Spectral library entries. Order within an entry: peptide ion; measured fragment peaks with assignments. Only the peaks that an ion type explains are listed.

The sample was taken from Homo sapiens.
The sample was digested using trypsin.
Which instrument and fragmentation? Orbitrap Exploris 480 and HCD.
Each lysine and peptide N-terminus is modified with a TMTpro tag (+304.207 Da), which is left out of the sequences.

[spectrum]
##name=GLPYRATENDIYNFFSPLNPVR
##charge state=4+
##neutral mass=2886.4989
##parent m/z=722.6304
m/z | RelativeIntensity | Annotation
120.081 | 87 | imm(F)
136.076 | 51 | imm(Y)
157.097 | 3 | internal SP-CO
158.092 | 2 | y1-NH3
169.134 | 2 | internal PV-CO
175.119 | 12 | y1
183.149 | 9 | internal LP-CO
185.092 | 3 | internal SP
197.129 | 3 | internal PV
207.113 | 2 | internal FS-CO
211.144 | 6 | internal LP
217.098 | 2 | internal FS-H2O
228.135 | 1 | internal LN
234.124 | 6 | internal NF-CO
235.108 | 2 | internal FS
262.119 | 2 | internal NF
278.114 | 6 | internal YN
280.166 | 2 | internal SPL-H2O
298.176 | 1 | internal SPL
305.214 | 5 | whole tag
325.188 | 6 | internal PLN
348.214 | 4 | y6^2+
354.214 | 9 | y3-NH3
362.237 | 4 | b1
371.240 | 12 | y3
412.220 | 1 | internal SPLN
446.272 | 1 | b5^2+
447.325 | 1 | a2
468.257 | 5 | y4-NH3
475.320 | 10 | b2
485.283 | 9 | y4
596.837 | 5 | b8^2+
598.366 | 8 | y5
653.856 | 5 | b9^2+
678.394 | 3 | y6-NH3
695.420 | 33 | y6
702.364 | 2 | b10-H2O^2+
711.371 | 100 | b10^2+
767.913 | 18 | b11^2+
782.452 | 30 | y7
849.444 | 11 | b12^2+
874.511 | 1 | b5-NH3
906.466 | 16 | b13^2+
929.520 | 21 | y8
1076.590 | 4 | y9
1190.633 | 4 | y10
1421.737 | 4 | b10
Probability correct: 99%

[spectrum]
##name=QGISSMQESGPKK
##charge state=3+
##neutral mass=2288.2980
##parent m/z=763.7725
m/z | RelativeIntensity | Annotation
258.145 | 9 | internal GIS
305.215 | 100 | whole tag
405.278 | 20 | a1
433.273 | 72 | b1
451.320 | 84 | y1
490.294 | 30 | b2
575.384 | 30 | a3
603.379 | 25 | b3
690.409 | 27 | b4
759.433 | 17 | b5-H2O
777.444 | 24 | b5
908.484 | 29 | b6
1036.545 | 26 | b7
1037.695 | 11 | y4
1165.589 | 18 | b8
Probability correct: 99%

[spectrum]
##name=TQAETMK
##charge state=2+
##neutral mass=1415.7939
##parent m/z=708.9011
m/z | RelativeIntensity | Annotation
305.215 | 100 | whole tag
378.267 | 13 | a1
406.262 | 41 | b1
451.320 | 68 | y1
534.321 | 38 | b2
577.361 | 26 | a3
582.359 | 28 | y2
605.358 | 23 | b3
683.409 | 27 | y3
706.406 | 14 | a4
734.400 | 39 | b4
812.452 | 13 | y4
835.449 | 39 | b5
883.488 | 23 | y5
966.491 | 15 | b6
Probability correct: 99%

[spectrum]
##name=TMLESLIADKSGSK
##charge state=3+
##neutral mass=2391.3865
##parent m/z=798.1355
m/z | RelativeIntensity | Annotation
305.215 | 67 | whole tag
378.268 | 5 | a1
406.263 | 20 | b1
451.320 | 100 | y1
537.302 | 27 | b2
538.352 | 7 | y2
557.859 | 11 | y5^2+
595.374 | 9 | y3
622.388 | 7 | a3
650.387 | 14 | b3
682.402 | 15 | y4
779.430 | 21 | b4
866.459 | 20 | b5
961.534 | 10 | b6-H2O
979.547 | 17 | b6
1092.629 | 14 | b7
1278.697 | 11 | b9
Probability correct: 99%

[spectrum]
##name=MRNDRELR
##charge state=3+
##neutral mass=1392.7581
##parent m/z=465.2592
m/z | RelativeIntensity | Annotation
112.087 | 39 | imm(R-NH3)
157.108 | 15 | y1-H2O
158.093 | 19 | y1-NH3
175.119 | 100 | y1
271.177 | 8 | y2-NH3
287.177 | 5 | y4^2+
288.203 | 64 | y2
296.682 | 5 | b2^2+
305.215 | 8 | whole tag
353.704 | 7 | b3^2+
399.235 | 12 | y3-H2O
408.258 | 4 | a1
411.218 | 13 | b4^2+
417.245 | 26 | y3
436.255 | 8 | b1
459.255 | 9 | prec-H2O^3+
459.585 | 26 | prec-NH3^3+
545.275 | 8 | b6-NH3^2+
553.786 | 5 | b6^2+
556.319 | 16 | y4-NH3
573.347 | 12 | y4
671.352 | 9 | y5-NH3
785.391 | 12 | y6-NH3
Probability correct: 99%